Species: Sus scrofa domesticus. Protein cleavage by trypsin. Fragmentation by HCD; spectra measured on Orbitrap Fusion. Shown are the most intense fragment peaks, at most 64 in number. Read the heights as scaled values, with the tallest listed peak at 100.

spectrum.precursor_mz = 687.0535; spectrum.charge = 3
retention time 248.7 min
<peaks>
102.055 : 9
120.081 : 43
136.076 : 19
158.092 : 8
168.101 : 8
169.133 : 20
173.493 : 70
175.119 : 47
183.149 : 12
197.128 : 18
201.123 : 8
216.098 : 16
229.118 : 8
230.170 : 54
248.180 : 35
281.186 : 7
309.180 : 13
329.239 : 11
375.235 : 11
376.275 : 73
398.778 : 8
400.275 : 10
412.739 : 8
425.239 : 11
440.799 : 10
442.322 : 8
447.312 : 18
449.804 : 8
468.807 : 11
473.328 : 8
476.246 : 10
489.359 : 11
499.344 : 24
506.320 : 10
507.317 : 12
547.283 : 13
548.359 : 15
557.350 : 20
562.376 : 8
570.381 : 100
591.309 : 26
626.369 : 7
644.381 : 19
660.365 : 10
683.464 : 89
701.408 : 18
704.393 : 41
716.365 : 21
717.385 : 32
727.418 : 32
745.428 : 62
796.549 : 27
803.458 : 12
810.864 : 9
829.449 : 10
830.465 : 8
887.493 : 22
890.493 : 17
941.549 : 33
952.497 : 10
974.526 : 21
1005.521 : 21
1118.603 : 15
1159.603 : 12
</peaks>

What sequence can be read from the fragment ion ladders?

Precursor: m/z 687.0535; charge: 3+; neutral mass: 2058.139 Da.

y ladder, read from the C-terminal end, beginning with water plus a proton (19.018):
y1 175.119: +156.101 = R
y3 375.235: +200.116 = a mass that would fit L/I + S, or T + V
y5 591.309: +216.074 = a mass that would fit D + T, or E + S
y6 704.393: +113.084 = L/I
y7 803.458: +99.065 = V
y8 890.493: +87.035 = S
y9 1005.521: +115.028 = D
y10 1118.603: +113.082 = L/I
Intact peptide (MH+) less the final y ion: 940.54 = a gap, left open

b ions: N-terminus first, starting mass one proton (1.007):
b1 329.239: +328.232 = V with the terminal +229.16
b2 442.322: +113.083 = L/I
b3 557.350: +115.028 = D
b4 644.381: +87.031 = S
b5 745.428: +101.047 = T
b7 941.549: +196.121 = a mass that would fit P + V

Combined: [+229.1629]-VLDST<gap 196.121>LDSVL<gap 216.074><gap 200.116>R. These steps give only the mass of each gap. Read L as L or I.

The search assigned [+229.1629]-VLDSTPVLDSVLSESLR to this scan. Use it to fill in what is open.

The gap of 196.121 is PV, calculated 196.121.
The gap of 216.074 is SE, calculated 216.075.
The gap of 200.116 is SL, calculated 200.116.
Its calculated mass is 2058.141 Da, and the precursor gives 2058.139.

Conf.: almost certain, 99%
Annotated peaks:
102.055 → immonium E
158.092 → y1-NH3
175.119 → y1
230.170 → cleaved tag
329.239 → b1
375.235 → y3
425.239 → internal-PVLD
442.322 → b2
557.350 → b3
591.309 → y5
626.369 → b4-H2O
644.381 → b4
704.393 → y6
727.418 → b5-H2O
745.428 → b5
803.458 → y7
890.493 → y8
941.549 → b7
1005.521 → y9
1118.603 → y10
Likely co-fragmented peptide: [+229.1629]-GLVAIITGGASGLGLATAER, 3+, precursor 686.07. Ions: b2 400.275, y4 476.246, b3 499.344, y5 547.283, b4 570.381, y6 660.365, b5 683.464, y7 717.385, b6 796.549, y9 887.493, y10 974.526, y13 1159.603